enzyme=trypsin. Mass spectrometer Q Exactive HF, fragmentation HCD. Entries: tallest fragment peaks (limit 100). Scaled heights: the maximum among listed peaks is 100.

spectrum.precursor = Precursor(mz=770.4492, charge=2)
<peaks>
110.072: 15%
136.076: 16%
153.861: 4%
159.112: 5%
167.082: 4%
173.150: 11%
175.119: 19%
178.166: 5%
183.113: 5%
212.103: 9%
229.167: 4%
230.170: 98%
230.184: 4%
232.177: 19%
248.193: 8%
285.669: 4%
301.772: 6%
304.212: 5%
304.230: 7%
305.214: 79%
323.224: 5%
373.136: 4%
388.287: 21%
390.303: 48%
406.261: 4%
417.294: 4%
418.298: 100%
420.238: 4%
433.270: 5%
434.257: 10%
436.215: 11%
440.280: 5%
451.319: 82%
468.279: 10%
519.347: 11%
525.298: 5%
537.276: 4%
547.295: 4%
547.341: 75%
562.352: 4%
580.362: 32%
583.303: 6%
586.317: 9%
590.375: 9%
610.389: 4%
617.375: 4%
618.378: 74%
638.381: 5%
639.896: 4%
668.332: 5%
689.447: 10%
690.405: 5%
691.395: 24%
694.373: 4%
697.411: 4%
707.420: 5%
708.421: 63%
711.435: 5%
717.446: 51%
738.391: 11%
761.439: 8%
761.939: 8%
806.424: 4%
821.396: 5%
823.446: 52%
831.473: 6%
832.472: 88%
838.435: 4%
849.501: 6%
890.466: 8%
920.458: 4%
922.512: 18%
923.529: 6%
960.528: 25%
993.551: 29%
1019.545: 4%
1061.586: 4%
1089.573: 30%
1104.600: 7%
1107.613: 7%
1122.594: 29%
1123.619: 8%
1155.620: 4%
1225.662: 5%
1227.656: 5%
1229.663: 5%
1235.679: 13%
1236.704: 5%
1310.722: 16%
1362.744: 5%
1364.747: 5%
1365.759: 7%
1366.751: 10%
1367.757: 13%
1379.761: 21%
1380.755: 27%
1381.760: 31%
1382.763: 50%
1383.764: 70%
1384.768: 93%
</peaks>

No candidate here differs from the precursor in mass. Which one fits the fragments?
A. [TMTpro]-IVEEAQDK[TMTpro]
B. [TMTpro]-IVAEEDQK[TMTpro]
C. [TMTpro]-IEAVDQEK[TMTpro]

C, i.e. [TMTpro]-IEAVDQEK[TMTpro]. b and y ions with a match: 4 for A, 6 for B and 14 for C.

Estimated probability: 0.99
Fragment annotation: {"y1": 451.319, "y2": 580.362, "y3": 708.421, "y4": 823.446, "y5": 922.512, "y6": 993.551, "y7": 1122.594, "b1": 418.298, "b2": 547.341, "b3": 618.378, "b4": 717.446, "b5": 832.472, "b6": 960.528, "b7": 1089.573, "y2-18": 562.352, "y3-18": 690.405, "y3-17": 691.395, "y4-17": 806.424, "a1": 390.303, "a2": 519.347, "a4": 689.447, "p-18^2": 761.439, "p-17^2": 761.939, "internal DQE": 373.136, "whole tag": 305.214}